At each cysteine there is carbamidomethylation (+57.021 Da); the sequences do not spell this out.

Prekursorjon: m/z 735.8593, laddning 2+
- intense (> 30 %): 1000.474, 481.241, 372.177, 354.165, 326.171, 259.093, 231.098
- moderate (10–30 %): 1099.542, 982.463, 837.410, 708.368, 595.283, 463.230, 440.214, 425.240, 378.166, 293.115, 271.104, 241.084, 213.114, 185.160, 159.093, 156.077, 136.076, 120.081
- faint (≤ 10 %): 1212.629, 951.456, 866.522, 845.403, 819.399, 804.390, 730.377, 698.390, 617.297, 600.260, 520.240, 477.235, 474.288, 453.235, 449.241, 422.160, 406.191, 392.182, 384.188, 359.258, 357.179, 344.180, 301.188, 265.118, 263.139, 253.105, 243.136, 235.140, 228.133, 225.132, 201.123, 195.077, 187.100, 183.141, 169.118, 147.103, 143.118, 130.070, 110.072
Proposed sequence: EELVYELNPLDH
Probability correct: 99%
Other candidates: none close
Mods: none
Mass error: +0.2 ppm
Termini: one end was not made by the enzyme
Residues whose order the peaks leave open: none
What each peak is:
ion	m/z
y1	156.077
y2	271.104
y3	384.188
y4	481.241
y5	595.283
y6	708.368
y7	837.410
y8	1000.474
y9	1099.542
y10	1212.629
b2	259.093
b3	372.177
y4-H2O	463.230
y7-H2O	819.399
y8-H2O	982.463
b2-H2O	241.084
b3-H2O	354.165
b4-H2O	453.235
a2	231.098
a3	344.180
int LN	228.133
int EL	243.136
int VY	263.139
int YE-CO	265.118
int YE	293.115
int PLD	326.171
int ELN	357.179
int VYE	392.182
int NPLD	440.214
int YELN	520.240
H immonium	110.072
Y immonium	136.076

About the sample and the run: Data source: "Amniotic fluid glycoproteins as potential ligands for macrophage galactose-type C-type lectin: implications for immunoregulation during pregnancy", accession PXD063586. Sample from Homo sapiens. Sample details: material: amniotic fluid. The peptides result from digestion with trypsin. The data come from Orbitrap Exploris 480.